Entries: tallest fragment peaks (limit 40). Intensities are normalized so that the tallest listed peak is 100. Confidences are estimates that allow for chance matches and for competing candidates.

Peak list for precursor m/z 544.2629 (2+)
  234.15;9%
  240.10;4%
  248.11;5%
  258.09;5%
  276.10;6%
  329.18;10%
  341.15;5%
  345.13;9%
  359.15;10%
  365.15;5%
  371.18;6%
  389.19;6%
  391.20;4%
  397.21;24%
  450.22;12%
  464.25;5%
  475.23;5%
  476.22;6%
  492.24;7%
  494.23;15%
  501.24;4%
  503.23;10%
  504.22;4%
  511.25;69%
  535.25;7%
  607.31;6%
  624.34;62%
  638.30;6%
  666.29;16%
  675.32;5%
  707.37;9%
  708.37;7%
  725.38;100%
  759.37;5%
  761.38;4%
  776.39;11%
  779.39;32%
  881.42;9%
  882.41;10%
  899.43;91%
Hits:
1) STC[Propionamide]TINYSK (0.99)
Modifications: propionamide on C3
Elemental formula: C45H74N12O17S
Precursor error: +8.9 ppm
Backbone bonds with an ion: 6 of 8
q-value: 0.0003
Source protein: Alpha-aminoadipic semialdehyde dehydrogenase (ALDH7A1, P49419)
Protein positions: 520-528
Protein's organism: Homo sapiens
Order not shown by the fragments: S1-T2, S8-K9
Fragment annotation:
y6 725.38
y7 899.43
y4 511.25
y5 624.34
y3 397.21
y4-NH3 494.23
y7^2 450.22
int C[Propionamide]TIN 503.23
int TIN 329.18
y7-NH3 882.41
b3-H2O 345.13
y7-H2O 881.42
y2 234.15
y6-H2O 707.37
prec-H2O^2 535.25
int TINY 492.24
int TC[Propionamide] 276.10
y5-NH3 607.31
int TC[Propionamide]-H2O 258.09
int NYS 365.15
int TC[Propionamide]-CO 248.11
int INY 391.20

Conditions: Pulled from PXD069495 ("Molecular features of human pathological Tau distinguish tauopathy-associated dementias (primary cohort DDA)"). Taxon: Homo sapiens. The sample: material: cerebral cortex; clinical group: Alzheimer disease; extract: sarkosyl-insoluble fraction. The peptides come from proteins digested with trypsin. Spectrometer: timsTOF Pro.